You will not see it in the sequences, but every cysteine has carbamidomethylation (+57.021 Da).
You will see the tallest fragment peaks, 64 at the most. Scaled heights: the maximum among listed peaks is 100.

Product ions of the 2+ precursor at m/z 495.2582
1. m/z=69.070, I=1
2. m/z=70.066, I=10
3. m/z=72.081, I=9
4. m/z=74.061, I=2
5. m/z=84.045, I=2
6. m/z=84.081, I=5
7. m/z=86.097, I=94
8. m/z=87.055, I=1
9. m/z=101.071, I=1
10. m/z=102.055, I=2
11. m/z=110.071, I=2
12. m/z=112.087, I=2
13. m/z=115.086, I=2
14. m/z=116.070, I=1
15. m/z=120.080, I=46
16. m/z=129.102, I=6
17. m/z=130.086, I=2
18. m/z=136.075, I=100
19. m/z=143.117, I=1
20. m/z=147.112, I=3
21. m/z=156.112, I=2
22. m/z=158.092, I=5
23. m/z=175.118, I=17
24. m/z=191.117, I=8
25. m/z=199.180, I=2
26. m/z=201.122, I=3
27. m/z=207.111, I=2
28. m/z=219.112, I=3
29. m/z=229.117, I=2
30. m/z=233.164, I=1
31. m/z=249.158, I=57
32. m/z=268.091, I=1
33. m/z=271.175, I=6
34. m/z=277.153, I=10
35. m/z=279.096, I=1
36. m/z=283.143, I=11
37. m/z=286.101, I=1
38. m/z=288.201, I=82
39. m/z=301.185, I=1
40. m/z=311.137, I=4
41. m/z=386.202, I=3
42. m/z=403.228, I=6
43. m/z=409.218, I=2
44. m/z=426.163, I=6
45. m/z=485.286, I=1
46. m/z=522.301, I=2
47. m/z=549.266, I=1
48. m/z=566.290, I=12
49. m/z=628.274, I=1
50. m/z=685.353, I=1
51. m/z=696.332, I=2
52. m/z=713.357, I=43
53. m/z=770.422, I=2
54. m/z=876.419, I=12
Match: LYFYDLR 99%
Intensity explained: 86%
Bonds covered: 6 of 6
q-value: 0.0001
Species: Phaeodactylum tricornutum
Measured neutral mass: 988.502 Da
Peak annotations:
ion	m/z
imm. Y	136.075
imm. L/I	86.097
y2	288.201
a2	249.158
imm. F	120.080
y5	713.357
y1	175.118
y6	876.419
y4	566.290
internal-YF-CO	283.143
b2	277.153
internal-FYD	426.163
y2-NH3	271.175
y3	403.228
y1-NH3	158.092
internal-YF	311.137
internal-DL-CO	201.122
y3-NH3	386.202
y5-NH3	696.332
internal-DL	229.117
imm. R-NH3	112.087
y4-NH3	549.266
internal-YD	279.096

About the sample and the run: The sample originates from Phaeodactylum tricornutum. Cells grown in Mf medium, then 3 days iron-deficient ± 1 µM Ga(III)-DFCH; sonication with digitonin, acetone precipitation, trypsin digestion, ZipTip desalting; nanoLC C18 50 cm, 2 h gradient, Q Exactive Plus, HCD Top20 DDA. Sample conditions: material: cells. Protein cleavage by trypsin. Measured on Q Exactive Plus.